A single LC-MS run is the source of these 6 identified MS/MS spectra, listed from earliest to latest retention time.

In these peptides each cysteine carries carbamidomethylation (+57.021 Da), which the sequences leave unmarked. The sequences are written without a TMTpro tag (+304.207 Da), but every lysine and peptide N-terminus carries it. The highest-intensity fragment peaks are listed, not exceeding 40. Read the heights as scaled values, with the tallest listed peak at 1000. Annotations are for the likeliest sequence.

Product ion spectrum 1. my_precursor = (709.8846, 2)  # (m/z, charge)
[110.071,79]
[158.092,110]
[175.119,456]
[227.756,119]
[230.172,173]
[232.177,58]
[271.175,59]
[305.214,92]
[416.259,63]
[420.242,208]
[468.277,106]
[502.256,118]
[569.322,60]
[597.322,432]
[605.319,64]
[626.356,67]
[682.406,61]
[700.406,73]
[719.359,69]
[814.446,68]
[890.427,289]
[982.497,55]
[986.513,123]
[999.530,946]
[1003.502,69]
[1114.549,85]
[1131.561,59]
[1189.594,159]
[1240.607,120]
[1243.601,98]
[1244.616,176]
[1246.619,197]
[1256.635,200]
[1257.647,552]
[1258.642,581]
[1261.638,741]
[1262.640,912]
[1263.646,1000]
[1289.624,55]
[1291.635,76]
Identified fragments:
999.530  y9
175.119  y1
890.427  b6
420.242  b1
158.092  y1-NH3
305.214  tag ion
1114.549  b8-NH3
700.406  y6
1003.502  b7
719.359  b4
814.446  y7
626.356  y5-NH3
605.319  b3
416.259  y3
271.175  y2-NH3
1131.561  b8
982.497  y9-NH3
Potential peptides:
1) DANNGNLQLR: very high
Observed mass: 1417.755 Da

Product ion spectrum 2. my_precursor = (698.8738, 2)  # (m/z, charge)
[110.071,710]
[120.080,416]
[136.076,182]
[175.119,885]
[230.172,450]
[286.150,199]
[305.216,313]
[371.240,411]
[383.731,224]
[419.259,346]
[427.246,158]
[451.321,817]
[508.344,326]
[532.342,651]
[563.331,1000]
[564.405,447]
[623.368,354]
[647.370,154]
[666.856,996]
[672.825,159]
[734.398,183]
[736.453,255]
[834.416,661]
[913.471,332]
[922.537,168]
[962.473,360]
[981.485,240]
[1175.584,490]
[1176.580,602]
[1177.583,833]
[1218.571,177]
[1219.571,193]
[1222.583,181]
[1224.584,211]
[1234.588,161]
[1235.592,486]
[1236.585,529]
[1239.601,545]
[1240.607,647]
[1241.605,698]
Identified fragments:
563.331  y4
175.119  y1
834.416  b5
120.080  F immonium
305.216  tag ion
981.485  b6
286.150  y2-NH3
Potential peptides:
1) EEVGDFIQR: high
Observed mass: 1395.733 Da

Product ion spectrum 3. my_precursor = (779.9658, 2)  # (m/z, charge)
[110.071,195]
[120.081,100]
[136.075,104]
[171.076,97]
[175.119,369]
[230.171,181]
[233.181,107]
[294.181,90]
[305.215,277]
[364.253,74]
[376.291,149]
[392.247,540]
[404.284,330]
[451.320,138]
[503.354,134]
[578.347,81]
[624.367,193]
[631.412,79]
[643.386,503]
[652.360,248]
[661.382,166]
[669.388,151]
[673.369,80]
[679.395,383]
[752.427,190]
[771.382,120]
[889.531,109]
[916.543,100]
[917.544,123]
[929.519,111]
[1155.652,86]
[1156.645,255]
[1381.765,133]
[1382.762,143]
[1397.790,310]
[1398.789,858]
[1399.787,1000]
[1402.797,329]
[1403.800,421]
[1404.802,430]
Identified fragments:
643.386  y5
175.119  y1
404.284  b1
305.215  tag ion
376.291  a1
503.354  b2
916.543  b6
1155.652  y10
631.412  b3
Potential peptides:
1) VVQGIDLNQIR: very high
Observed mass: 1557.917 Da

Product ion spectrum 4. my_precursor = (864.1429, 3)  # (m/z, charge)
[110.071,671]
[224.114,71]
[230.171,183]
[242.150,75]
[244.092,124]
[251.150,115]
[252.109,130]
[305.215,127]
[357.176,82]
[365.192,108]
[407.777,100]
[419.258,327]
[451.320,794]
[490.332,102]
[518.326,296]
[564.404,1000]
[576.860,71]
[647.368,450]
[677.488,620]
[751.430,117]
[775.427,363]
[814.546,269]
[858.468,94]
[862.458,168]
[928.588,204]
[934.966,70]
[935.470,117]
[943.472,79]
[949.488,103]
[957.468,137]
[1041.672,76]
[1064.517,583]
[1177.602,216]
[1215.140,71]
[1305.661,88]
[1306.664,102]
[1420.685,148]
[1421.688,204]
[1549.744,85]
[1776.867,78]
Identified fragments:
564.404  y2
451.320  y1
110.071  H immonium
677.488  y3
1064.517  b7
647.368  b3
775.427  b4
419.258  b1
518.326  b2
814.546  y4
1177.602  b8
928.588  y5
1421.688  b10 M+1
862.458  b5
1420.685  b10
252.109  internal-NH
305.215  tag ion
244.092  internal-QD
251.150  internal-HL
365.192  internal-LNH
949.488  b6
490.332  a2
1306.664  b9 M+1
407.777  y4++
1305.661  b9
357.176  internal-VEQ
1041.672  y6
242.150  internal-LQ
224.114  internal-NH-CO
576.860  y7-NH3++
Potential peptides:
1) NVEQSSDLQDQLNHLLK as its M+1 isotope: high
Observed mass: 2589.407 Da (M+1 peak)

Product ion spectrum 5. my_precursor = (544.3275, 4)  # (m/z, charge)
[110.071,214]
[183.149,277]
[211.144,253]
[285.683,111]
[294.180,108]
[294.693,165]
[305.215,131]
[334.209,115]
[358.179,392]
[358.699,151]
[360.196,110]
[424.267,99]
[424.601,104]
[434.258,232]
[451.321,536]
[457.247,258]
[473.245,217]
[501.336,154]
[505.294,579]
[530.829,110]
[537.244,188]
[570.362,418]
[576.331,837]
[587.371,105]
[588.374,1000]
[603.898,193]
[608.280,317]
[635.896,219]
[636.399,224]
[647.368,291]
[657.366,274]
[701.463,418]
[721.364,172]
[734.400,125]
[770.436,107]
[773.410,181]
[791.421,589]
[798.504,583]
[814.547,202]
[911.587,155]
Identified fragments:
588.374  y2
576.331  b3
791.421  b6
505.294  b2
451.321  y1
701.463  y3
358.179  internal-PLM[Oxidation]
647.368  b4
183.149  internal-LP-CO
457.247  internal-PLM[Oxidation]V
211.144  internal-LP
434.258  b1
636.399  y8++ M+1
635.896  y8++
110.071  H immonium
814.547  y4
603.898  y8-CH4SO++
773.410  b6-H2O
294.693  y2++
305.215  tag ion
734.400  b5
360.196  internal-LM[Oxidation]V
530.829  y6++
587.371  y7++
424.601  y8+++ M+1
424.267  y8+++
Potential peptides:
1) EAAASGLPLM[Oxidation]VIIHK: very high
Observed mass: 2173.281 Da

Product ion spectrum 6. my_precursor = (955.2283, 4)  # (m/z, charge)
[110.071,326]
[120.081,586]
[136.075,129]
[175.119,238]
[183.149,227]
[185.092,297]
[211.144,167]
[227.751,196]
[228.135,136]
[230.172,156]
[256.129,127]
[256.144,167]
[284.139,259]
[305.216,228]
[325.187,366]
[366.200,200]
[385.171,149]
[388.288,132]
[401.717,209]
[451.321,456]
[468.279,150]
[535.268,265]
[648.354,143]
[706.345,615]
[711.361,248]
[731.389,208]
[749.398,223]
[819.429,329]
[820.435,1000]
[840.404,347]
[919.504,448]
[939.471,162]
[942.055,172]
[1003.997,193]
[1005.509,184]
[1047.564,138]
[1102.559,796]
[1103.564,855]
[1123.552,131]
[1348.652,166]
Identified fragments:
820.435  b5
1103.564  y10 M+1
1102.559  y10
706.345  y7
919.504  b6
325.187  internal-PIN
819.429  y8
110.071  H immonium
535.268  b2
284.139  internal-PW
175.119  y1
305.216  tag ion
183.149  internal-PI-CO
749.398  b4
731.389  b4-H2O
1005.509  y9
211.144  internal-PI
256.144  internal-PW-CO
1348.652  y25-H2O++
648.354  b3
1047.564  b7
228.135  internal-VQ
136.075  Y immonium
256.129  internal-PGT
Potential peptides:
1) DDLTAVQGTTPYTHSNPGTPINMPWLGSTQTGR: high
Observed mass: 3816.884 Da

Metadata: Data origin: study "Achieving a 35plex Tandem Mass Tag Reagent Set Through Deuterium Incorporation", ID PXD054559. The sample is from Homo sapiens. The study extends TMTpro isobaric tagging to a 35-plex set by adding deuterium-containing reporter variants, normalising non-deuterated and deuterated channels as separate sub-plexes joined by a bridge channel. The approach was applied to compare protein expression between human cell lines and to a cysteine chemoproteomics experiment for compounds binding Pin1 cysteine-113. Cell lysis in 8 M urea/EPPS, reduction (TCEP), alkylation (iodoacetamide), chloroform-methanol precipitation, Lys-C/trypsin digestion, TMTpro/TMTproD labelling with bridge channel, pooling, Sep-Pak desalting; Orbitrap Exploris 480 / Eclipse LC-MS/MS. Sample details: material: cells. Peptides were generated by digestion with trypsin. Tandem mass spectra were obtained by HCD.